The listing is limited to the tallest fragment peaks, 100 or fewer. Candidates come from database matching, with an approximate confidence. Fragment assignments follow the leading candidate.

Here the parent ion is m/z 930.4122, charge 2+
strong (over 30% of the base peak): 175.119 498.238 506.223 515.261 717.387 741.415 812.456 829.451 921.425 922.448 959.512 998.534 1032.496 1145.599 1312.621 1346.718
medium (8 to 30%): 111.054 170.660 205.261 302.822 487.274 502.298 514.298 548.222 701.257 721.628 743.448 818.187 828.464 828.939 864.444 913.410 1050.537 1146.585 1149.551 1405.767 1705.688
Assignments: 175.119 -> y1; 502.298 -> y4; 743.448 -> y7; 959.512 -> y9; 1312.621 -> y12; 548.222 -> b5; 1145.599 -> y11-H2O; 1146.585 -> y11-NH3
Proposed sequence: GMLDMC(+45.99)GFDTGALDVIR
Confidence: 0.90
Modified residues: methylthio (MMTS) blocking on C6; Chemical formula: C77H126N20O25S4; Calculated monoisotopic mass: 1858.8086 Da; Error: +0.7 ppm; Cleavages seen: 5 of 16; Protein: RNA-binding protein RO60 (RO60, P10155); Location: 515-531; Species: Homo sapiens; Neutral mass: 1858.810 Da; Order not fixed by the main ion series: G1-M5, C6-F8, D9-T10, G11-L13, D14-I16

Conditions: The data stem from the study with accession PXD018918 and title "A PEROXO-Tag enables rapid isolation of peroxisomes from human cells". Sample from Homo sapiens. The study introduces a peroxisome-targeted 3XHA epitope tag (PEROXO-Tag) and an anti-HA immunoprecipitation workflow for rapid isolation of peroxisomes from HEK293T cells, characterised by proteomics. S-Trap digestion with trypsin; pooled whole-cell or IP peptides fractionated by basic reversed-phase HPLC; nano-LC on C18 with Q Exactive HF-X, top-20 data-dependent acquisition for spectral libraries. Conditions of this sample: strain: HEK293T; material: whole-cell lysate; extract: none (whole-cell digest); pool: Control-PEROXO and HA-PEROXO cells combined, high pH fractionated. Peptides were produced with trypsin as the protease. The instrument was Q Exactive HF-X.